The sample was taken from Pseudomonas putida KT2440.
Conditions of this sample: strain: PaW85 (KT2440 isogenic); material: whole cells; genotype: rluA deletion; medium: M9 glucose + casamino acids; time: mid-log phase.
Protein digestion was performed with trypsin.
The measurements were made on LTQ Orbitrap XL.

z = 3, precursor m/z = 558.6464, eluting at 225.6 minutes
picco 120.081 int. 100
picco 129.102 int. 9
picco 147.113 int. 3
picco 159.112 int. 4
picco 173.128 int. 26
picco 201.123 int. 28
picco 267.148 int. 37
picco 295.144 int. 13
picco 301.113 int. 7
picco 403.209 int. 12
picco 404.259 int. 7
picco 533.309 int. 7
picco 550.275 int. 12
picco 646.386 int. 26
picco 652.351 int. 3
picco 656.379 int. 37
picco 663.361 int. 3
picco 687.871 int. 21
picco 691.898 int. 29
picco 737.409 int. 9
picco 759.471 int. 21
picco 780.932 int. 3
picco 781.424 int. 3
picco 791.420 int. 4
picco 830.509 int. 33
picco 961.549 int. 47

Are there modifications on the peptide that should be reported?
No, none.

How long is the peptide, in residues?
It contains 15 residues.

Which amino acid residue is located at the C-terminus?
K, lysine.

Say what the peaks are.
147.113 -> y1 +K, 404.259 -> y3 +TR, 533.309 -> y4 +E, 646.386 -> y5 +L, 759.471 -> y6 +I, 830.509 -> y7 +A, 961.549 -> y8 +M, 652.351 -> y11++ +DNI, 687.871 -> y12++ +A, 737.409 -> y13++ +V, 780.932 -> y14++ +S, 201.123 -> b2 +LS, 129.102 -> y1-H2O, 173.128 -> a2, 301.113 -> ADN internal

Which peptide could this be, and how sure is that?
LSVADNIMAILETRK
How sure: 99%